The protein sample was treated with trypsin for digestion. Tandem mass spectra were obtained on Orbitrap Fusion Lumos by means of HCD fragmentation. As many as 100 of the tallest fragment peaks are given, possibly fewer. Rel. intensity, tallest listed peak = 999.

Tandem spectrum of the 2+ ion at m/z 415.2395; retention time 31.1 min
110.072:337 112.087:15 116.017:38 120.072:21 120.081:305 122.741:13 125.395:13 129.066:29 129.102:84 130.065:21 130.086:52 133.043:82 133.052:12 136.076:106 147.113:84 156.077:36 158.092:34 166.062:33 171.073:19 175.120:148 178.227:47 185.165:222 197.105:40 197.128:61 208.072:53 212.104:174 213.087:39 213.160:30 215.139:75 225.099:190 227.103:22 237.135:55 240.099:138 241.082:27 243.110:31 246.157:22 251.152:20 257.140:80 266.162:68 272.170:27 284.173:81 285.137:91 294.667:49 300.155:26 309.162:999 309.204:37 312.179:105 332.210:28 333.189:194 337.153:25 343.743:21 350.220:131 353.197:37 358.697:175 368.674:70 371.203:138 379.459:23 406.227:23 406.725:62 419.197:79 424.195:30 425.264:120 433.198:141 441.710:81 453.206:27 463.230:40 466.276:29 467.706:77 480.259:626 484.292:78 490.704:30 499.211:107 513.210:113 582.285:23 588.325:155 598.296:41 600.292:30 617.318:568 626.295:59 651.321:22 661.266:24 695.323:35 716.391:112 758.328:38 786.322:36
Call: IVHFGTR
Est. probability: 75%
Alternative assignments: other, probability 25%
Neutral mass: 828.464 Da
Peaks accounted for:
175.120	y1
333.189	y3
480.259	y4
617.318	y5
309.162	y5^2
716.391	y6
358.697	y6^2
213.160	b2
350.220	b3
158.092	y1-NH3
463.230	y4-NH3
600.292	y5-NH3
300.155	y5-H2O^2
332.210	b3-H2O
185.165	a2
406.725	precursor-NH3^2
237.135	int. VH
257.140	int. HF-CO
285.137	int. HF
110.072	imm H
112.087	imm R-NH3
120.081	imm F